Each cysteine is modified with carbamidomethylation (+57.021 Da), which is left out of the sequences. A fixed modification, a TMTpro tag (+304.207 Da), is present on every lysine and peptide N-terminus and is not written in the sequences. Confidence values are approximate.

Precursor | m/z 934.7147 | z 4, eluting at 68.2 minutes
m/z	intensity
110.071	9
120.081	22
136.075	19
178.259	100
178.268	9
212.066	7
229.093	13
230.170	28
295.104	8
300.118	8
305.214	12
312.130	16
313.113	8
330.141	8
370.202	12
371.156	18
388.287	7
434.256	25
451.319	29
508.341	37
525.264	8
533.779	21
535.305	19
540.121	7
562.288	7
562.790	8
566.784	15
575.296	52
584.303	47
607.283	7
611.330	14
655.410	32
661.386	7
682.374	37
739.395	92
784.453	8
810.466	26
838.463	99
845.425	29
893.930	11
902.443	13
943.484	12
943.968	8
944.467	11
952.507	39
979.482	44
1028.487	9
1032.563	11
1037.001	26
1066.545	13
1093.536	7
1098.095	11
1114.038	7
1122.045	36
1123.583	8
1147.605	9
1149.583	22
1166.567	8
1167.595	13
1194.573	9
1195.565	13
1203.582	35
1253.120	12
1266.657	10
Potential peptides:
- ETFGVNNTVYGIDAM(+15.99)NPSSRDDFTEFGK, 90%
Modifications: oxidation on M15 | Mass error: +7.4 ppm | Matched intensity: 50% | Bonds covered: 17 of 27
Labelled peaks:
110.071	9	?
120.081	22	Imm-F
136.075	19	Imm-Y
178.259	100	?
178.268	9	?
212.066	7	?
229.093	13	int NN
230.170	28	?
295.104	8	?
300.118	8	?
305.214	12	tag ion
312.130	16	int NNT-H2O
313.113	8	?
330.141	8	int NNT
370.202	12	?
371.156	18	?
388.287	7	?
434.256	25	b1
451.319	29	y1
508.341	37	y2
525.264	8	?
533.779	21	?
535.305	19	b2
540.121	7	?
562.288	7	?
562.790	8	?
566.784	15	?
575.296	52	?
584.303	47	?
607.283	7	?
611.330	14	?
655.410	32	y3
661.386	7	?
682.374	37	b3
739.395	92	b4
784.453	8	y4
810.466	26	a5
838.463	99	b5
845.425	29	y12++
893.930	11	y13-NH3++
902.443	13	y13++
943.484	12	?
943.968	8	?
944.467	11	?
952.507	39	b6
979.482	44	?
1028.487	9	?
1032.563	11	y6
1037.001	26	?
1066.545	13	b7
1093.536	7	?
1098.095	11	?
1114.038	7	?
1122.045	36	?
1123.583	8	?
1147.605	9	y7
1149.583	22	b8-H2O
1166.567	8	?
1167.595	13	b8
1194.573	9	?
1195.565	13	?
1203.582	35	?
1253.120	12	?
1266.657	10	b9

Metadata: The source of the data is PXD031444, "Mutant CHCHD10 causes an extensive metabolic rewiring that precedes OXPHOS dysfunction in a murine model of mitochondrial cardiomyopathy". The sample was sourced from Mus musculus. Recorded for this sample: material: heart. The peptides result from digestion with trypsin. The mass spectrometer used was Orbitrap Fusion Lumos, with HCD as the fragmentation method.